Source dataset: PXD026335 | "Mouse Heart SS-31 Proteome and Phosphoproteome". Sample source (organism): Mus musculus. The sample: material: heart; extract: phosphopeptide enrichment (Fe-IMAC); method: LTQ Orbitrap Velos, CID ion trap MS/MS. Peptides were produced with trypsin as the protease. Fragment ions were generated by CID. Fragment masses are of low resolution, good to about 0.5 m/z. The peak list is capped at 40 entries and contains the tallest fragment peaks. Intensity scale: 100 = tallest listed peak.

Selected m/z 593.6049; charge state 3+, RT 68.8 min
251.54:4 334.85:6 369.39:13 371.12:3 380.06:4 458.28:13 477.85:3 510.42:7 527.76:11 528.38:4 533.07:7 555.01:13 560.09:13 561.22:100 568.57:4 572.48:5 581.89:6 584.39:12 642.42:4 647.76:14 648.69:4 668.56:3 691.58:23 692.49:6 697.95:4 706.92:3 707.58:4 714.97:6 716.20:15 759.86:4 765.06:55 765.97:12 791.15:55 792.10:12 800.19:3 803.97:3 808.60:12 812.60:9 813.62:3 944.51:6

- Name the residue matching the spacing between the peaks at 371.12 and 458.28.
  The separation is 87.16, consistent with serine (S) at residue mass 87.03.

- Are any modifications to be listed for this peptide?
  Yes, as follows: phosphorylation on S9.

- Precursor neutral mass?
  1777.793 Da, i.e. (m/z − 1.00728) × 3.

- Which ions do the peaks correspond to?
  m/z 371.12: y(3)
m/z 458.28: y(4)
m/z 668.56: y(6)
m/z 334.85: y(6)(2+)
m/z 533.07: y(9)(2+)
m/z 647.76: y(11)(2+)
m/z 691.58: y(12)(2+)
m/z 765.06: y(13)(2+)
m/z 808.60: y(14)(2+)
m/z 944.51: b(8)
m/z 369.39: y(7)-98(2+)
m/z 642.42: y(12)-98(2+)
m/z 716.20: y(13)-98(2+)
m/z 561.22: p-98(3+)

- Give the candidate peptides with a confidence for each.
  YSFSDDTKS(ph)PLSVPR (very strong, 98%)

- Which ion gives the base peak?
  The peak at m/z 561.22 comes from p-98(3+), that is, the whole peptide after loss of phosphoric acid.

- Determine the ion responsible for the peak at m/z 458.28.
  m/z: 458.28 | Ion: y(4) | Description: the last 4 residues (SVPR), charge 1+

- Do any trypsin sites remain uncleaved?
  It contains 1, located after K8.